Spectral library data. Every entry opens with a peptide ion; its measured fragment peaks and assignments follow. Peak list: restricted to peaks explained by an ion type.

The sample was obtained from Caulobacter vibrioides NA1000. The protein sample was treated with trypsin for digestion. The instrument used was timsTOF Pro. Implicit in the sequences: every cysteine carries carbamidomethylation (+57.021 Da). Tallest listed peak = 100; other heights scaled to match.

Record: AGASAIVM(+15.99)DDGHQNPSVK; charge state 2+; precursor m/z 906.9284
> 246.179/18 = y2
> 340.160/38 = b5-H2O
> 358.170/20 = b5
> 430.262/100 = y4
> 453.248/31 = b6-H2O
> 471.258/100 = b6
> 544.302/21 = y5
> 728.348/14 = y13^2+
> 740.824/19 = b15^2+
> 763.854/16 = y14^2+
> 807.379/21 = y15^2+
> 824.873/18 = b17-H2O^2+
> 832.372/15 = b9
> 834.401/20 = y16-NH3^2+
> 874.929/65 = parent-CH4SO^2+
> 1079.485/14 = y10-NH3
> 1096.508/12 = y10
> 1278.598/24 = y12-CH4SO
Reliability: 99%

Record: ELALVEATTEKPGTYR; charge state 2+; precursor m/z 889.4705
> 243.134/1 = b2
> 314.167/1 = b3
> 338.176/1 = y2
> 342.202/2 = int. LVE
> 413.238/3 = int. ALVE
> 427.255/3 = b4
> 498.332/2 = a5
> 526.327/6 = b5
> 562.291/1 = y10^2+
> 593.304/15 = y5
> 655.365/5 = b6
> 676.346/2 = y12^2+
> 676.850/3 = y12^2+ isotope
> 721.401/7 = y6
> 768.409/1 = y14^2+
> 768.911/2 = y14^2+ isotope
> 951.485/2 = y8
> 1039.524/2 = b10-H2O
> 1052.532/4 = y9
> 1252.619/6 = y11
> 1777.936/100 = parent
Reliability: 99%

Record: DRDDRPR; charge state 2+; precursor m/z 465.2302
> 254.164/19 = y2-H2O
> 255.108/32 = b2-NH3
> 272.136/13 = b2
> 369.189/9 = int. DRP
> 387.166/54 = b3
> 399.201/18 = y6-NH3^2+
> 428.270/27 = y3
> 484.181/18 = b4-H2O
> 502.187/100 = b4
> 526.266/24 = y4-NH3
> 641.265/22 = b5-NH3
> 814.435/56 = y6
Reliability: 95%